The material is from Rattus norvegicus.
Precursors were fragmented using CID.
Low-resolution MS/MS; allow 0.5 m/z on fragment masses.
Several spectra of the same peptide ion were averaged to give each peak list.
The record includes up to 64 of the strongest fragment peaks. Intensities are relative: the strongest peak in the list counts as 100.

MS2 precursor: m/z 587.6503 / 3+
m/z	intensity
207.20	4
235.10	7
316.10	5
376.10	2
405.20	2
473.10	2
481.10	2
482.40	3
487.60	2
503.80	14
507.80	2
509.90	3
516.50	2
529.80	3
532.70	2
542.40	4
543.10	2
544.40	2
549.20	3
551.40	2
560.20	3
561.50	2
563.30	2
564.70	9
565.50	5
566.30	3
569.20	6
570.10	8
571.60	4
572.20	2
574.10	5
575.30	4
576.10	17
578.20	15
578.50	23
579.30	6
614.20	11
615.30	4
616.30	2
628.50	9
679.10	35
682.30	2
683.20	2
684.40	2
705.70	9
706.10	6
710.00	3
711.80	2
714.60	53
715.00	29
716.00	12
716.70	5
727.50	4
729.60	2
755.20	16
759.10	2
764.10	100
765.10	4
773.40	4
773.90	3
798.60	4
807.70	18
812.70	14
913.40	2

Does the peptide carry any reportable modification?
No modifications to list.

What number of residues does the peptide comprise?
17 residues in total.

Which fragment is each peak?
684.40,y7
507.80,y10²⁺
564.70,y11²⁺
628.50,y12²⁺
679.10,y13²⁺
714.60,y14²⁺
764.10,y15²⁺
807.70,y16²⁺
235.10,b2
405.20,b4
755.20,y15-H2O²⁺
207.20,a2
705.70,y14-H2O²⁺ or y14-NH3²⁺

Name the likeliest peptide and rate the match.
FSVATQICNITPGKGPK
Match confidence: 99%